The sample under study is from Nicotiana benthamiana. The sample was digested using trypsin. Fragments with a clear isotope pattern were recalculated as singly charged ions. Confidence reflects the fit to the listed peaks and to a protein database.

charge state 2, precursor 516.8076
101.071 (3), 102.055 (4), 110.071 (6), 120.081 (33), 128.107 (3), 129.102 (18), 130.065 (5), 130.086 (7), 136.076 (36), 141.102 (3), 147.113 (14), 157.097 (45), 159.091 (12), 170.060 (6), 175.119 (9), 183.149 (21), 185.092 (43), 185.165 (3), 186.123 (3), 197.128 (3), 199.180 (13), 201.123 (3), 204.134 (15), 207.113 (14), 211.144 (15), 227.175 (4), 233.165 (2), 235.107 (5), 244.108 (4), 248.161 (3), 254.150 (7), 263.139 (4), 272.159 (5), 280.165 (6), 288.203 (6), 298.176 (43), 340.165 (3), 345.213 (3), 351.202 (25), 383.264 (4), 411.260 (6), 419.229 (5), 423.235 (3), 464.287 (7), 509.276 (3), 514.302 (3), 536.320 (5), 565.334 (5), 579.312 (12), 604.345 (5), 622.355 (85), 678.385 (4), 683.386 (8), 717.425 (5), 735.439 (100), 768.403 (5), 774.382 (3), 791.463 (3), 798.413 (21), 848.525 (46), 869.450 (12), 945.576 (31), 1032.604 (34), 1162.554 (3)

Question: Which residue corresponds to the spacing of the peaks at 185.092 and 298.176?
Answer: The gap is 113.084, which matches leucine or isoleucine (L/I), residue mass 113.084.

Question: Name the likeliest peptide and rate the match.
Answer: SPIIGTLFGK
Confidence: 99%
Runners-up: n/a

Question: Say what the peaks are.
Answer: 120.081 immonium F | 129.102 y1-H2O | 130.086 y1-NH3 | 147.113 y1 | 157.097 a2 | 183.149 internal PI-CO | 185.092 b2 | 186.123 y2-H2O | 199.180 internal II-CO | 204.134 y2 | 211.144 internal PI | 227.175 internal II | 254.150 internal IGT-H2O | 272.159 internal IGT | 280.165 b3-H2O | 298.176 b3 | 351.202 y3 | 383.264 a4 | 411.260 b4 | 419.229 internal GTLF | 464.287 y4 | 565.334 y5 | 604.345 y6-H2O | 622.355 y6 | 717.425 y7-H2O | 735.439 y7 | 848.525 y8 | 945.576 y9 | 1032.604 p

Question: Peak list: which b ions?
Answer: b2, b3 and b4.

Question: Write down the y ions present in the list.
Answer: y1, y2, y3, y4, y5, y6, y7, y8 and y9.